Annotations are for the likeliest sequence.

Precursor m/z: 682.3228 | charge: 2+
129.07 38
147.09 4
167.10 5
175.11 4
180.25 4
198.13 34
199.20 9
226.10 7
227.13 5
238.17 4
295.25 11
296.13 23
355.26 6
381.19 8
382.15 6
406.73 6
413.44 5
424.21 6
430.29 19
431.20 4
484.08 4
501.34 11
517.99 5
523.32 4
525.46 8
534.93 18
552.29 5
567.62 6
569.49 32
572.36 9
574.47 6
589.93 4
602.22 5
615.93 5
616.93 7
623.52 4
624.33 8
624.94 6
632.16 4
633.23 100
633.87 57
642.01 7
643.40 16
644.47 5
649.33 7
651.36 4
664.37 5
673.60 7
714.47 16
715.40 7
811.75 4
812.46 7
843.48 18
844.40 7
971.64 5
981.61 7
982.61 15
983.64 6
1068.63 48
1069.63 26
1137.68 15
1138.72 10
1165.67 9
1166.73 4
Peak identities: 175.11 -> y1, 430.29 -> y4, 501.34 -> y5, 572.36 -> y6, 643.40 -> y7, 714.47 -> y8, 843.48 -> y9, 971.64 -> y10, 1068.63 -> y11, 534.93 -> y11++, 296.13 -> b2, 1137.68 -> y12-H3PO4, 569.49 -> y12-H3PO4++, 198.13 -> b2-H3PO4, 295.25 -> b3-H3PO4, 552.29 -> b5-H3PO4, 431.20 -> y4 isotope, 644.47 -> y7 isotope, 715.40 -> y8 isotope, 844.40 -> y9 isotope, 1069.63 -> y11 isotope, 1138.72 -> y12-H3PO4 isotope
Best candidate: KS(ph)PQEAAAAPGTR (prob. 99%)
Calculated monoisotopic mass: 1362.6293 Da | Explained intensity: 45% | Source protein: CRACD-like protein (CRACDL, Q6NV74)

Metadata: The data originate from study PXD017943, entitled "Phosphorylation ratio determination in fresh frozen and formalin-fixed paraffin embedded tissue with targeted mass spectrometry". This sample is of Homo sapiens origin. The sample: material: fresh frozen brain tissue; clinical group: normal brain. Which instrument? Orbitrap Fusion Lumos. Fragment m/z values are accurate only to about 0.5.